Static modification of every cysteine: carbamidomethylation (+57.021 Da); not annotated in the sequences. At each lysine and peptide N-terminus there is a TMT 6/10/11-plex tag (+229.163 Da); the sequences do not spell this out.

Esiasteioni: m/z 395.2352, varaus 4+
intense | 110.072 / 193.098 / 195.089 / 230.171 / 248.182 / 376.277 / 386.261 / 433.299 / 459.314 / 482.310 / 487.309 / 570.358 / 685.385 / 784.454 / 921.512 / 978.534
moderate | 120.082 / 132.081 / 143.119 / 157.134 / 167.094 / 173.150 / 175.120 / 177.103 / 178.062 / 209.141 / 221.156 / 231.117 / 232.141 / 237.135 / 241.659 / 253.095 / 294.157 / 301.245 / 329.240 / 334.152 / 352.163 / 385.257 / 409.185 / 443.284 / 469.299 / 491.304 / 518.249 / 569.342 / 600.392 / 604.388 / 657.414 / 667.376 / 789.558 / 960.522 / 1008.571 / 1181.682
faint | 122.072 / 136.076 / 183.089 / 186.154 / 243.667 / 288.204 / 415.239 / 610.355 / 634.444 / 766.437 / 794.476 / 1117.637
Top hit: VGTIGHVDHGK - 99%
Modified residues: only the fixed ones
Monoisotopic mass: 1576.9091 Da
Bond coverage: 10 of 10
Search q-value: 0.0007
Source protein: Elongation factor Tu (tuf1, Q0K5Z9)
Residues: 15-25
Precursor neutral mass: 1576.912 Da
Order taken from the database: none
Fragment annotation:
  110.072 immonium H
  230.171 whole tag
  487.309 b3
  433.299 y2
  570.358 y3
  195.089 GH internal
  386.261 b2
  685.385 y4
  376.277 y1
  978.534 y7
  459.314 a3
  784.454 y5
  921.512 y6
  329.240 b1
  167.094 GH-28 internal
  657.414 b5
  469.299 b3-18
  1008.571 b8
  294.157 GHV internal
  209.141 HV-28 internal
  301.245 a1
  409.185 GHVD internal
  352.163 HVD internal
  237.135 HV internal
  960.522 y7-18
  253.095 DH internal
  600.392 b4
  667.376 y4-18
  794.476 b6
  766.437 y5-18

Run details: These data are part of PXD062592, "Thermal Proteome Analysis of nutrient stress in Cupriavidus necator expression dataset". The origin of the sample is Cupriavidus necator H16. Sample details: strain: H16; material: cells. Proteins were subjected to digestion with trypsin. The mass spectrometer used for acquisition was Q Exactive. These are deconvoluted peaks, so an ion of higher charge, the precursor included, can appear at its 1+ m/z.